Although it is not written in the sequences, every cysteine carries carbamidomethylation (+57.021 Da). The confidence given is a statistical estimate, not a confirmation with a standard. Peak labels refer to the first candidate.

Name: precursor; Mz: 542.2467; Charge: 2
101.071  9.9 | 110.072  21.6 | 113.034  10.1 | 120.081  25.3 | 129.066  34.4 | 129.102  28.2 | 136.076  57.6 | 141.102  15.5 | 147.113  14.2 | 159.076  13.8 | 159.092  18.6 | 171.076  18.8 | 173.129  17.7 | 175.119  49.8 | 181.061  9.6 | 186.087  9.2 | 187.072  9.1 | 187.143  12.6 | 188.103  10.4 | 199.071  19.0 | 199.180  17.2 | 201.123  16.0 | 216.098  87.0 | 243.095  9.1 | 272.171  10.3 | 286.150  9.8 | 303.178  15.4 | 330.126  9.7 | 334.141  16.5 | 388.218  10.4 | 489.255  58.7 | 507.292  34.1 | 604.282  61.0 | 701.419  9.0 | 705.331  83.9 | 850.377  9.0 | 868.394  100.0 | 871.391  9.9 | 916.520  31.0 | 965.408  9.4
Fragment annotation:
y1 +R 175.119
y2 +Q 303.178
y3 +W 489.255
y4 +D 604.282
y5 +T 705.331
y6 +Y 868.394
b2 +TN 216.098
y2-NH3 286.150
y6-H2O 850.377
y7-NH3 965.408
b2-NH3 199.071
a2 188.103
imm(Q) 101.071
imm(Y) 136.076
imm(W) 159.092
Suggested sequence: TNYTDWQR
How sure: near certain
Close rivals: none in contention
Mods: none; Chemical formula: C47H66N14O16; Precursor error: +0.7 ppm; Intensity explained: 59%; Cleavages seen: 6 of 7; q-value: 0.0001; Source protein: V-type proton ATPase subunit C 1-A (atp6v1c1a, Q7T385); Position in protein: 192-199; Neutral mass: 1082.479 Da

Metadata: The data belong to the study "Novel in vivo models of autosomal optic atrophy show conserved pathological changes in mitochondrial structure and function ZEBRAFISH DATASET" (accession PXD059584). Organism: Danio rerio. The sample: material: larval heads. enzyme=trypsin. For these measurements the instrument was Q Exactive. The peak lists were processed by MaxQuant, which moves fragments of known charge to their 1+ m/z.